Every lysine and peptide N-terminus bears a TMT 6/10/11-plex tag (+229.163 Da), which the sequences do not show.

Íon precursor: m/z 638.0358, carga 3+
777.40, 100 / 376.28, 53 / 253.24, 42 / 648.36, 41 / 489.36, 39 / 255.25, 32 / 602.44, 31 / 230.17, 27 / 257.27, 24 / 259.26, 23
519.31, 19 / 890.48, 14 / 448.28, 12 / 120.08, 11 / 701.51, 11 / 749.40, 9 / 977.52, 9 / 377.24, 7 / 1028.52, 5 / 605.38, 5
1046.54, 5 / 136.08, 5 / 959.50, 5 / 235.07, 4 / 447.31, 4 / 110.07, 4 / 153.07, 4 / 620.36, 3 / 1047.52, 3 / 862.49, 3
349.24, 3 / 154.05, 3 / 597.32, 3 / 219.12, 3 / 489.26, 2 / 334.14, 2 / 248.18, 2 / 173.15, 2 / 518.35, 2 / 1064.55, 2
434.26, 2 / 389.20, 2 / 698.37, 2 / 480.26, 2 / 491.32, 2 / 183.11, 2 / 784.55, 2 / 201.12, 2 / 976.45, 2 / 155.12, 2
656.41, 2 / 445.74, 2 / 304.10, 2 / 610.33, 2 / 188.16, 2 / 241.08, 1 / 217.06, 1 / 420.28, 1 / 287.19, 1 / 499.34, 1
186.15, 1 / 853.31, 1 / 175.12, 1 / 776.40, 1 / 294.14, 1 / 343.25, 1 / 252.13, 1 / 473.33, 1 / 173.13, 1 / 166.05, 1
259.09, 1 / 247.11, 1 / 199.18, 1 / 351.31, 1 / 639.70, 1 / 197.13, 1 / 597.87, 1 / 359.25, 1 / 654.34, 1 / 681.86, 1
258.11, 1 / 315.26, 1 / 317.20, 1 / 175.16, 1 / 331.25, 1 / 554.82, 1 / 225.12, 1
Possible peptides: {"FAAEEISSM(+15.99)VLIK": "high, 99%"}
Elemental formula: C81[13C]8H148N16[15N]2O25S; Calculated mass: 1911.0793 Da; Share of listed intensity explained: 67%; Backbone bonds with an ion: 12 of 12
Identified fragments: b5 = 777.40; y1 = 376.28; b4 = 648.36; y2 = 489.36; y3 = 602.44; whole tag = 230.17; b3 = 519.31; b6 = 890.48; b2 = 448.28; immonium F = 120.08; y4 = 701.51; a5 = 749.40; b7 = 977.52; b1 = 377.24; b8-H2O = 1046.54; b7-H2O = 959.50; int(SM(+15.99)) = 235.07; a4 = 620.36; a6 = 862.49; a1 = 349.24; int(M(+15.99)V-CO) = 219.12; int(SM(+15.99)V) = 334.14; b8 = 1064.55; a3 = 491.32; int(IS-H2O) = 183.11; y5-CH4SO = 784.55; int(IS) = 201.12; int(EE-H2O) = 241.08; int(SM(+15.99)-H2O) = 217.06; a2 = 420.28; int(IS-CO) = 173.13; int(EE) = 259.09; int(M(+15.99)V) = 247.11; y1-NH3 = 359.25

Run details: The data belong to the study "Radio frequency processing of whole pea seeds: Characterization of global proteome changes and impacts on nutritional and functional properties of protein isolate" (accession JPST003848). The sample material stems from Lathyrus oleraceus subsp. oleraceus. Experimental condition: material: seed protein isolate. Digestion was done with trypsin. Source instrument: Q Exactive.